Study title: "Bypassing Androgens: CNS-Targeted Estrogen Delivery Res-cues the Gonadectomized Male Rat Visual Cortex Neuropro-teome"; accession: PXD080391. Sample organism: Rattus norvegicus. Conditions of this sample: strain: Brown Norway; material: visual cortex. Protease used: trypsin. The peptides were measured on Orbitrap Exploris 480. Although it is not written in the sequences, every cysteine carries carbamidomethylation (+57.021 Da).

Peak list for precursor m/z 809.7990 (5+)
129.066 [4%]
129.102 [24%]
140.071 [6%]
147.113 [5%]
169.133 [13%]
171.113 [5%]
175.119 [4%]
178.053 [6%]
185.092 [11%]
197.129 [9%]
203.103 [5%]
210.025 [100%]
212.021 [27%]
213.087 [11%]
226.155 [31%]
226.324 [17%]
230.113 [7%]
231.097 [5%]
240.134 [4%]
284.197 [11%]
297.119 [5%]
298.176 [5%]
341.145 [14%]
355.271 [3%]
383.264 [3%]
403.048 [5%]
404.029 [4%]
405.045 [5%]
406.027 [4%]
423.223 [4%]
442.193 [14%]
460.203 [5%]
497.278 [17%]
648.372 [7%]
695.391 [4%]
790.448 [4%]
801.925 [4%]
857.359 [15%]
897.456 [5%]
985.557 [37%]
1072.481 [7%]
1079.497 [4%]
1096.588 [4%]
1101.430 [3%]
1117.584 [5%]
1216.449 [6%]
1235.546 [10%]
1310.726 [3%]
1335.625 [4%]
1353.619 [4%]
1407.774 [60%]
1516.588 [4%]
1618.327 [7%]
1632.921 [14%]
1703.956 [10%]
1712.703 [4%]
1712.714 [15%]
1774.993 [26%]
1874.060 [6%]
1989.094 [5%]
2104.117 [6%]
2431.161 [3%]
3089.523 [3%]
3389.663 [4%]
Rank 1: ETQTPVTAQPKEDEEEEDDVAAPKPPVEPEEEKILK
Estimated confidence: probable
Not ruled out: n/a
Mods: none; Calculated monoisotopic mass: 4043.9587 Da; Precursor mass error: -0.0 ppm; Taxon: Rattus norvegicus; Precursor neutral mass: 4043.959 Da; Residues the ladder does not order: E1-T2, Q3-T4, P5-V6, T7-Q9, P10-E17, P23-K24, P26-E28, P29-L35
Matched peaks:
y1-H2O: 129.102
y1: 147.113
a2: 203.103
b2-H2O: 213.087
b2: 231.097
int. AAP: 240.134
int. TPV: 298.176
b3-H2O: 341.145
y3-H2O: 355.271
int. PPVE: 423.223
b4-H2O: 442.193
b4: 460.203
int. PKPPVE: 648.372
y12-H2O²⁺: 695.391
y8: 985.557
y9-H2O: 1096.588
y11: 1310.726
y12: 1407.774
y14: 1632.921
y15: 1703.956
y16: 1774.993
y17: 1874.060
y18: 1989.094
y19: 2104.117
y27: 3089.523
y30: 3389.663